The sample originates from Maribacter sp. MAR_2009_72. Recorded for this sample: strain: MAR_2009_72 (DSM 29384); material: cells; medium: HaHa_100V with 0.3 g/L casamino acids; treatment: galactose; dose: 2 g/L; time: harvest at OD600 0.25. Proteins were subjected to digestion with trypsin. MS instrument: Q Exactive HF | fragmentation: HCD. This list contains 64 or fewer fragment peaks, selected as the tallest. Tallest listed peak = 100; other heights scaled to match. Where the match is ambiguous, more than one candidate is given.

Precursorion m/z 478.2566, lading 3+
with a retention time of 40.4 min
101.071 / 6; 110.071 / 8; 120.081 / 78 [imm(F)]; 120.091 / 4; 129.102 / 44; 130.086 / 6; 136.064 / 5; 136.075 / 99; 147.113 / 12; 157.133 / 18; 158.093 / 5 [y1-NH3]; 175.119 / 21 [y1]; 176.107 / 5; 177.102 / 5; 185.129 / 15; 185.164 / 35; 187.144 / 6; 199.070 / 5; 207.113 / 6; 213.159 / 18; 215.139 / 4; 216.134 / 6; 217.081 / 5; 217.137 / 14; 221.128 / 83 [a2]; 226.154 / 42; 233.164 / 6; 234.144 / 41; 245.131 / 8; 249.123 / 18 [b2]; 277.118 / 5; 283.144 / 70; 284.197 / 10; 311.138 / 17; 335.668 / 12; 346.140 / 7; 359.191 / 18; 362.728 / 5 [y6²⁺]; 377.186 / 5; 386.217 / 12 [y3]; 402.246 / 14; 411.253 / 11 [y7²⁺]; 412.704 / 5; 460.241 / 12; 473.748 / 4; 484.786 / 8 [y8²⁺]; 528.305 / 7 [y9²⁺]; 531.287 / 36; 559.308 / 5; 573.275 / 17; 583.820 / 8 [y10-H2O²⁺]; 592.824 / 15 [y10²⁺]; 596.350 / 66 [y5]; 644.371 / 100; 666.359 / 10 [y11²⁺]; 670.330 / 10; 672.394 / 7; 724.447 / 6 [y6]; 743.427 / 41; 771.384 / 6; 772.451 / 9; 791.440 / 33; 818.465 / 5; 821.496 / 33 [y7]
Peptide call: TFESFPKPLPNR - very high, 99%
PTMs: none; Elemental formula: C67H101N17O18; Monoisotopic mass: 1431.7510 Da; Backbone bonds with an ion: 9 of 11; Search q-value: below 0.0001; Measured neutral mass: 1431.748 Da